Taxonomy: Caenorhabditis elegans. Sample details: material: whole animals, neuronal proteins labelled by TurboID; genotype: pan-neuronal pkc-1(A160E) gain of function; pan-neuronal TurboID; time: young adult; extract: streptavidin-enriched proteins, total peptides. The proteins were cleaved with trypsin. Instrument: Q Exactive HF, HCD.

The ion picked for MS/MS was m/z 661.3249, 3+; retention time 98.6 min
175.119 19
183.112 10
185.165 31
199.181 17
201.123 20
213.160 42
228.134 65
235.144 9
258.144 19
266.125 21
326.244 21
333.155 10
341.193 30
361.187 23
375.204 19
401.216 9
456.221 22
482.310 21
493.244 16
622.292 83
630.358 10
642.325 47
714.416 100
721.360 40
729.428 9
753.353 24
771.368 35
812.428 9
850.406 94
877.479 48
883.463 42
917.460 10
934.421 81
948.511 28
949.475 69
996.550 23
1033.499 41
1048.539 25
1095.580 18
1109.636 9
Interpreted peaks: 850.406 is b7, 622.292 is b5, 934.421 is y8, 949.475 is b8, 642.325 is y6, 1033.499 is y9, 721.360 is b6, 771.368 is y7, 341.193 is y3, 1048.539 is b9, 753.353 is y7-H2O, 361.187 is b6++, 456.221 is y4, 266.125 is b2, 493.244 is b4
Interpretation: HQINEVEVVYESVDGHK, 99%
Mods: none
Formula: C86H132N24O30
Calculated monoisotopic mass: 1980.9541 Da
Error: -0.6 ppm
Share of listed intensity explained: 51%
Backbone bonds with an ion: 11 of 16
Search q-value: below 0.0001
Taxon: Caenorhabditis elegans
Measured neutral mass: 1980.953 Da
Order not shown by the fragments: H1-Q2, I3-N4, S12-V13, G15-K17
Likely co-fragmented peptide: LNFAYPATGLQK, 2+, precursor 661.86. Ions: 228.134 is b2, 375.204 is b3, 714.416 is y7, 877.479 is y8, 948.511 is y9, 1095.580 is y10